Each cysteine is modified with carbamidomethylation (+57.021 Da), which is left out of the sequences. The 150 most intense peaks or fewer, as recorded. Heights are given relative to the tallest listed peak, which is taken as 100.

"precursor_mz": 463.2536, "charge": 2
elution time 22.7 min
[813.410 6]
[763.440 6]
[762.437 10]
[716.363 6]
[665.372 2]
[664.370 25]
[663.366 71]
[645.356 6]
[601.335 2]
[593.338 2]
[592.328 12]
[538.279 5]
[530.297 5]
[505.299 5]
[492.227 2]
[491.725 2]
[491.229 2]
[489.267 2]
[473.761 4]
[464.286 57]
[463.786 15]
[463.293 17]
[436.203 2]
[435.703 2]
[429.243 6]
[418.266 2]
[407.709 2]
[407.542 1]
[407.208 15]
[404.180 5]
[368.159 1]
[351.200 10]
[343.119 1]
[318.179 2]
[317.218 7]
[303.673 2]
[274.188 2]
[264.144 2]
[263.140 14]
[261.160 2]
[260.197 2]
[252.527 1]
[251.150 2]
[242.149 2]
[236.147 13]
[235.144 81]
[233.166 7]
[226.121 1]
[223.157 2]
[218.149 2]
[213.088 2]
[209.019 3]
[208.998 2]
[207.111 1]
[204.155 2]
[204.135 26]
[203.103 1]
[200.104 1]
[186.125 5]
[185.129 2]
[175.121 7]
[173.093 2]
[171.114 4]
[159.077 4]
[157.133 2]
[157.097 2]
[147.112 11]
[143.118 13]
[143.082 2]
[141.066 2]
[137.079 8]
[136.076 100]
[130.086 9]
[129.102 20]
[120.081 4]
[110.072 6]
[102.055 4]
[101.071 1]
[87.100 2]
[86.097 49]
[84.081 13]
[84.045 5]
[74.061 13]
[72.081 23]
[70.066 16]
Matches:
1. YVASSTGIK (near certain, 99%)
Modifications: none
Theoretical neutral mass: 924.4916 Da
Precursor mass error: +1.1 ppm
Intensity explained: 64%
Bonds covered: 8 of 8
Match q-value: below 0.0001
Precursor neutral mass: 924.493 Da
Residues the ladder does not order: none
Marked peaks:
72.081  imm V
74.061  imm T
84.081  imm K-NH3
86.097  imm L/I
87.100  imm L/I iso1
129.102  y1-H2O
130.086  y1-NH3
136.076  imm Y
137.079  imm Y iso1
141.066  int(AS-H2O)
143.118  int(VA-CO)
147.112  y1
159.077  int(AS)
171.114  int(VA)
235.144  a2
236.147  a2 iso1
260.197  y2
263.140  b2
264.144  b2 iso1
317.218  y3
418.266  y4
505.299  y5
592.328  y6
645.356  y7-H2O
663.366  y7
664.370  y7 iso1
665.372  y7 iso2
762.437  y8
763.440  y8 iso1

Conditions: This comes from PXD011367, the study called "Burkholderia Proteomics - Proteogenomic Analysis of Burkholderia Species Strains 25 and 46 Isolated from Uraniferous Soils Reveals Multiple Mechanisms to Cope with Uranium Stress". The sample was prepared from Burkholderia sp. H5.7(2011). Experimental condition: strain: SRS-46; genome: SAMN08567954; material: cells; treatment: uranyl nitrate; dose: 1000 µM uranium; time: 1 day; medium: 4 M medium with 0.04% yeast extract. The protease here was trypsin. The data come from Q Exactive.